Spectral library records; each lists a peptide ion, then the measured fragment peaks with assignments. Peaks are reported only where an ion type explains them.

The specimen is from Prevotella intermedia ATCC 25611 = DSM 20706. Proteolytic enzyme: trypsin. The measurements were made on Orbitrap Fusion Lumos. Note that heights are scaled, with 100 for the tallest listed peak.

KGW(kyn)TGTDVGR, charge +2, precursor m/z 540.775
84.081 [70] (Imm-K-NH3)
101.107 [11] (a1)
168.113 [10] (b2-H2O)
169.098 [12] (b2-NH3)
175.119 [17] (y1)
186.125 [18] (b2)
331.211 [66] (y3)
376.199 [10] (b3)
446.233 [10] (y4)
459.239 [12] (b4-H2O)
531.773 [24] (precursor-H2O 2+)
604.309 [34] (y6)
705.358 [60] (y7)
750.345 [17] (b7)
878.403 [16] (y8-NH3)
895.433 [32] (y8)
952.456 [100] (y9)
Estimated probability: 90%

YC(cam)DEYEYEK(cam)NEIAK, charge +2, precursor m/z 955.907
129.102 [20] (y1-H2O)
130.086 [13] (y1-NH3)
133.043 [12] (Imm-C(cam))
136.075 [100] (Imm-Y)
147.113 [22] (y1)
218.150 [40] (y2)
244.093 [9] (int(NE))
245.077 [9] (int(DE))
265.117 [8] (int(EY-CO))
276.065 [34] (int(C(cam)D))
293.113 [26] (int(EY))
296.106 [18] (a2)
324.101 [54] (b2)
331.235 [12] (y3)
405.108 [39] (int(C(cam)DE))
408.142 [9] (int(DEY))
429.211 [13] (int(EK(cam)N))
439.129 [45] (b3)
456.177 [7] (int(YEY))
460.278 [11] (y4)
537.180 [9] (int(DEYE))
540.177 [12] (a4)
542.295 [6] (int(K(cam)NEI))
550.161 [6] (b4-H2O)
568.171 [38] (b4)
574.321 [28] (y5)
703.238 [10] (a5)
727.849 [7] (y11-H2O 2+)
731.234 [6] (b5)
759.435 [24] (y6)
870.460 [6] (y7-H2O)
874.378 [11] (y13 2+)
888.478 [25] (y7)
1051.542 [40] (y8)
1162.577 [12] (y9-H2O)
1163.562 [8] (y9-NH3)
1180.585 [32] (y9)
1343.647 [28] (y10)
1451.551 [7] (b10)
1472.685 [10] (y11)
1587.713 [19] (y12)
Estimated probability: 90%